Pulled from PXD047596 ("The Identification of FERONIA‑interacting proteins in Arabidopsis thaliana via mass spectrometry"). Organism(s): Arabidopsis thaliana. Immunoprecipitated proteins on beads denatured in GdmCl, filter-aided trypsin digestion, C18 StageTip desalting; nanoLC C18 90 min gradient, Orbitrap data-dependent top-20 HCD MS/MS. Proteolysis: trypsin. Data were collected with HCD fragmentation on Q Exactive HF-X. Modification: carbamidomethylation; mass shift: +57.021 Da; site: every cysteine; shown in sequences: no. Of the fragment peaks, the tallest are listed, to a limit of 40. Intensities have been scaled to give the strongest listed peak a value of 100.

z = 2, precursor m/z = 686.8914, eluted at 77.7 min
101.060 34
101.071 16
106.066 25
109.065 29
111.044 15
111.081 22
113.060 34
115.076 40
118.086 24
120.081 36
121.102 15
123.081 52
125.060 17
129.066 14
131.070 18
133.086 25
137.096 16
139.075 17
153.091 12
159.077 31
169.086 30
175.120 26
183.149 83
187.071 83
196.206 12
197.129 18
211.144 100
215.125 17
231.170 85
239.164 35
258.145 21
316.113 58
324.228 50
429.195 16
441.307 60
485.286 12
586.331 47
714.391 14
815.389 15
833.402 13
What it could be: {"GEELFTGVVPILV": 0.99}
Mods: none
Mass error: +2.4 ppm
Explained intensity: 38%
Protein match: Green fluorescent protein (GFP, P42212)
Organism: Aequorea victoria
Observed mass: 1371.768 Da
Marked peaks: y1 (118.086), Imm-F (120.081), a2 (159.077), b2 (187.071), y2 (231.170), internal TGV (258.145), b3 (316.113), internal PIL (324.228), b4 (429.195), y4 (441.307), b8-H2O (815.389), b8 (833.402)